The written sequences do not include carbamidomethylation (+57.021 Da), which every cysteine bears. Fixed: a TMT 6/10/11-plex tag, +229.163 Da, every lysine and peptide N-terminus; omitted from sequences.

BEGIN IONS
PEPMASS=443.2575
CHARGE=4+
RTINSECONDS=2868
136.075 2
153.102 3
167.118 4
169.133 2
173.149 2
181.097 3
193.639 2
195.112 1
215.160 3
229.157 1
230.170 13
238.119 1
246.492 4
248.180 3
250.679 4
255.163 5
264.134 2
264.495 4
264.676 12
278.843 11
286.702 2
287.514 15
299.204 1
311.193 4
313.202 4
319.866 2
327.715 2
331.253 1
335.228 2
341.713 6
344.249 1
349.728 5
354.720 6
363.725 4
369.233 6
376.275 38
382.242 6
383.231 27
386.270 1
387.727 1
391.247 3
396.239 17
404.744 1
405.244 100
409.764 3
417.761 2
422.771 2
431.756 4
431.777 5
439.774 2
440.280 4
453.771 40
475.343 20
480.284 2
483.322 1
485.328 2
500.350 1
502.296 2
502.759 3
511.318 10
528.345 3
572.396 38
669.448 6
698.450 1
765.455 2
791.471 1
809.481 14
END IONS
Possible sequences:
1. RAAPTT[+79.9663]PPPPVK (prob. 0.70)
2. RAAPT[+79.9663]TPPPPVK (prob. 0.30)
The doubt is over which residue is modified.
Protein match: NCK-interacting protein with SH3 domain (NCKIPSD, Q9NZQ3); Protein positions: 176-187; Species: Homo sapiens; Precursor neutral mass: 1769.001 Da
Explained peaks for the leading candidate: int. PP-CO (167.118) | b1++ (193.639) | int. PP (195.112) | b2++ (229.157) | tag ion (230.170) | b3++ (264.676) | y3++ (286.702) | b4++ (313.202) | y4++ (335.228) | b5-H2O++ (354.720) | b5++ (363.725) | y1 (376.275) | b1 (386.270) | b6-H3PO4++ (405.244) | b2-NH3 (440.280) | b7-H3PO4++ (453.771) | y2 (475.343) | a3 (500.350) | b8-H3PO4++ (502.296) | b7++ (502.759) | b3-NH3 (511.318) | b3 (528.345) | y3 (572.396) | y4 (669.448) | b6-H3PO4 (809.481)

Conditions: Sample species: Homo sapiens. Phosphoproteomics of three human biliary tract cancer cell lines treated briefly with the LAT1 inhibitor JPH203 versus untreated controls. Cells were treated for 15 or 30 minutes to find immediate phosphorylation signaling changes. Experimental condition: material: biliary tract cancer cells; strain: KKU-100; time: 15 min; extract: Fe(III)-IMAC phosphopeptide enrichment. Cleavage enzyme: trypsin. Which instrument? Q Exactive.